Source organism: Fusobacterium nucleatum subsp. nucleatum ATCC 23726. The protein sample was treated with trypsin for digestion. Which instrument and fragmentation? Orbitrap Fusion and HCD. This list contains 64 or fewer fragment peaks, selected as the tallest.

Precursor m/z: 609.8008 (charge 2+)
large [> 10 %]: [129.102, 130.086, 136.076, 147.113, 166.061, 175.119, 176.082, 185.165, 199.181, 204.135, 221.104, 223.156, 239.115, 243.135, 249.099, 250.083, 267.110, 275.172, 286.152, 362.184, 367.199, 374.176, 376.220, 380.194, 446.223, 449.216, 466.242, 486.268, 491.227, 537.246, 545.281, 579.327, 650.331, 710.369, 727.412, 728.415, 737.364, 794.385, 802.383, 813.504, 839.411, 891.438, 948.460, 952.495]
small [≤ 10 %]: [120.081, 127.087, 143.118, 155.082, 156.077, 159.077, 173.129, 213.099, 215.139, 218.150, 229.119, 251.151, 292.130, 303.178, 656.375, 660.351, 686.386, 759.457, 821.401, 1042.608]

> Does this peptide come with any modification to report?
None to report.

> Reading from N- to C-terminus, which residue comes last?
Arginine [R].

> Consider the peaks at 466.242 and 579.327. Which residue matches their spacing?
The match is leucine or isoleucine (L/I): gap 113.085, residue mass 113.084.

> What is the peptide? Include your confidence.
{"EHLEMLYQR": "confident, 99%"}

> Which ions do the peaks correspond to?
136.076 → Imm-Y
175.119 → y1
215.139 → int. LE-CO
223.156 → int. HL-CO
239.115 → a2
243.135 → int. LE
249.099 → b2-H2O
251.151 → int. HL
267.110 → b2
286.152 → y2-NH3
292.130 → int. YQ
303.178 → y2
362.184 → b3-H2O
374.176 → int. LEM
380.194 → b3
449.216 → y3-NH3
466.242 → y3
491.227 → b4-H2O
545.281 → y8++
579.327 → y4
710.369 → y5
821.401 → y6-H2O
839.411 → y6
952.495 → y7
Probably co-isolated: VGIGPGSIC(+57.02)TTR (2+, m/z 609.32): y4 537.246, y5 650.331, y6 737.364, y7 794.385, y8 891.438, y9 948.460